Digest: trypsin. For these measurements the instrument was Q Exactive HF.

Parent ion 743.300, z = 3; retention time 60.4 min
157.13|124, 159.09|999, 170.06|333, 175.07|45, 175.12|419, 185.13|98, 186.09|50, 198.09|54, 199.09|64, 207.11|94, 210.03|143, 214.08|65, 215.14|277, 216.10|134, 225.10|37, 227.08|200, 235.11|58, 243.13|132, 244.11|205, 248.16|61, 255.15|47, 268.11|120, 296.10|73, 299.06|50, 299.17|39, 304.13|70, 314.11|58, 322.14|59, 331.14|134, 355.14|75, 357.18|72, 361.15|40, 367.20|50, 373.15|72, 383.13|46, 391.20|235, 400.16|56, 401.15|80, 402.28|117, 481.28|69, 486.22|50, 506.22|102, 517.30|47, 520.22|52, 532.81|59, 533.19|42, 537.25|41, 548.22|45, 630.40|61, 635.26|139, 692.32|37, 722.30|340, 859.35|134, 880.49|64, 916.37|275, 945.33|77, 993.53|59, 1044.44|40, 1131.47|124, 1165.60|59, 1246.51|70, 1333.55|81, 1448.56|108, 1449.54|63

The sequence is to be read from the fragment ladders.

The 3+ precursor at m/z 743.300 corresponds to a neutral mass of 2226.878 Da.

With water plus a proton (19.018) as the starting point, the y ladder from the C-terminus reads:
y1 175.12: +156.10 = R
y3 391.20: +216.08 = possibly D + T, or E + S (order not shown)
y4 506.22: +115.02 = D
y5 635.26: +129.04 = E
y6 722.30: +87.04 = S
y7 859.35: +137.05 = H
y8 916.37: +57.02 = G
y9 1044.44: +128.07 = Q
y10 1131.47: +87.03 = S
y11 1246.51: +115.04 = D
y12 1333.55: +87.04 = S
y13 1448.56: +115.01 = D
The whole peptide (MH+) lies 779.33 above the last y ion, matching an unresolved gap

b ions: N-terminus first, starting mass one proton (1.007):
b2 244.11: +243.10 = possibly D + K, or D + Q, or E + N, or G + W (order not shown)
b3 331.14: +87.03 = S

Joining the ladders at b 331.14 and y 1448.56: 449.19 = an unresolved gap

Partial sequence: [gap 243.10]S[gap 449.19]DSDSQGHSED[gap 216.08]R.

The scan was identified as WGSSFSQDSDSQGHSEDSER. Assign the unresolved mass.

243.10 = WG (calculated 243.101)
449.19 = SFSQ (calculated 449.191)
216.08 = SE (calculated 216.075)
Total: 2226.869 Da calculated, 2226.878 Da from the precursor.

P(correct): 99%
Peak labels: imm. W at 159.09 | y1 at 175.12 | y6 at 722.30 | y8 at 916.37 | y3 at 391.20 | b2 at 244.11 | y5 at 635.26 | int SQ at 216.10 | y7 at 859.35 | b3 at 331.14 | y10 at 1131.47 | y13 at 1448.56 | y4 at 506.22 | int SF-CO at 207.11 | y12 at 1333.55 | int SSF-H2O at 304.13 | y11 at 1246.51 | int SSF at 322.14 | int SF at 235.11 | b4-H2O at 400.16 | int SQ-H2O at 198.09 | int QG at 186.09 | int SS at 175.07 | y9 at 1044.44 | int HS at 225.10